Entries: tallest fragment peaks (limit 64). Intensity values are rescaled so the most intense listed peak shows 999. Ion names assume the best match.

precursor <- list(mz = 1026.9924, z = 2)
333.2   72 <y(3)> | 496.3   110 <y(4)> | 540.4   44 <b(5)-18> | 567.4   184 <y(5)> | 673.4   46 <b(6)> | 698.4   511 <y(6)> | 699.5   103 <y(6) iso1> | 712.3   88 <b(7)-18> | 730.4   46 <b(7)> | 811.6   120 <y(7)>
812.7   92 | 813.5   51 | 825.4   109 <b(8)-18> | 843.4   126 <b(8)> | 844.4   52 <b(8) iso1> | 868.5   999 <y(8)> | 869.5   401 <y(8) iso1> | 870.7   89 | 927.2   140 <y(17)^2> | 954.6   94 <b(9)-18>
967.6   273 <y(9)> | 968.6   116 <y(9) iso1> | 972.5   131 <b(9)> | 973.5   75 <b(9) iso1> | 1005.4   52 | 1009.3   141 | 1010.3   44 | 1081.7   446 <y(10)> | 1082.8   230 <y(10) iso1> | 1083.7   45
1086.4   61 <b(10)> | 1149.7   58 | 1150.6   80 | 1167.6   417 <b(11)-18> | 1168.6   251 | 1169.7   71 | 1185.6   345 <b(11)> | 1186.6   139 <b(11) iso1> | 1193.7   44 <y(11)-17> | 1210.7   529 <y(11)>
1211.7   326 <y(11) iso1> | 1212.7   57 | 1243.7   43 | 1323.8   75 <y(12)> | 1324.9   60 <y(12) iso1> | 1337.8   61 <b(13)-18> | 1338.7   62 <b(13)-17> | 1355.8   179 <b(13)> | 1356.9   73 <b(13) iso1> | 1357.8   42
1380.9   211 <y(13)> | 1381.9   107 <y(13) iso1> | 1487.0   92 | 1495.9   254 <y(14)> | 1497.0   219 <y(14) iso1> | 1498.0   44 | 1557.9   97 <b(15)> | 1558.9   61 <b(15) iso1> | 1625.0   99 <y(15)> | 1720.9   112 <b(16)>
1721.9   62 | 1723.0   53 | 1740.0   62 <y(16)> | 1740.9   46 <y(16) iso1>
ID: EALDEN(deam)GLENVGIMAYSVK
Posterior probability: 0.98
Modified residues: deamidation on N6
Precursor mass error: -0.9 ppm
Matched intensity: 86%
Bonds covered: 15 of 18
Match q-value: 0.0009
From protein: Delta-aminolevulinic acid dehydratase (hemB, Q180R7)
Position in protein: 175-193
Species: Clostridioides difficile
Order not shown by the fragments: E1-A2, S17-K19

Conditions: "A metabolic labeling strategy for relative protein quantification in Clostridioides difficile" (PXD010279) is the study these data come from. The sample was sourced from Clostridioides difficile 630. Sample details: strain: 630Δerm; material: cells; extract: cytosolic protein fraction; medium: brain heart infusion (BHI) complex medium; time: late exponential phase; internal standard: 15N-labelled cells grown on 15N-CDCM. The protease used was trypsin. Instrument = LTQ Orbitrap Velos; fragmentation = CID. Fragments were measured at unit resolution, so match them within 0.5 m/z.